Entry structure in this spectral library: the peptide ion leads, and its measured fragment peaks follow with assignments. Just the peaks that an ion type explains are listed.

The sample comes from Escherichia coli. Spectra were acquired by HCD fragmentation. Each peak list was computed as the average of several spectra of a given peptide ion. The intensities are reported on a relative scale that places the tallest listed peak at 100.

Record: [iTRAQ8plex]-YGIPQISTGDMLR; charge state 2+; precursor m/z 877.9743
101.072 6 Imm-Q
136.077 6 Imm-Y
158.094 6 y1-NH3
175.120 41 y1
226.120 25 internal-PQ
271.178 5 y2-NH3
305.211 15 whole tag
339.206 10 internal-IPQ
419.247 47 y3
440.282 18 a1
468.277 44 b1
525.299 85 b2
591.295 4 y5
610.390 34 a3
638.384 45 b3
692.347 4 y6
779.378 12 y7
863.494 5 b5
892.463 7 y8
1020.519 4 y9
1100.555 8 y10-NH3
1117.577 100 y10
1230.665 6 y11
1287.685 35 y12
1450.750 61 b11-NH3
Assignment confidence: 0.99

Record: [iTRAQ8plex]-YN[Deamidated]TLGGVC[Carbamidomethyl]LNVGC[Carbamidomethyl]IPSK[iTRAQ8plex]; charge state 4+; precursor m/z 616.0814
133.043 47 Imm-C(cam)
136.076 28 Imm-Y
214.120 14 internal-GGV
228.135 11 internal-LGG
305.211 49 whole tag
318.206 39 y3 2+
388.169 18 internal-C[Carbamidomethyl]LN
440.283 20 a1
451.319 100 y1
468.277 20 b1
538.356 45 y2
583.304 30 b2
635.405 94 y3
666.348 16 b3-H2O
684.351 33 b3
797.435 12 b4
854.455 13 b5
911.482 34 b6
1010.552 22 b7
1170.577 10 b8
Assignment confidence: 0.99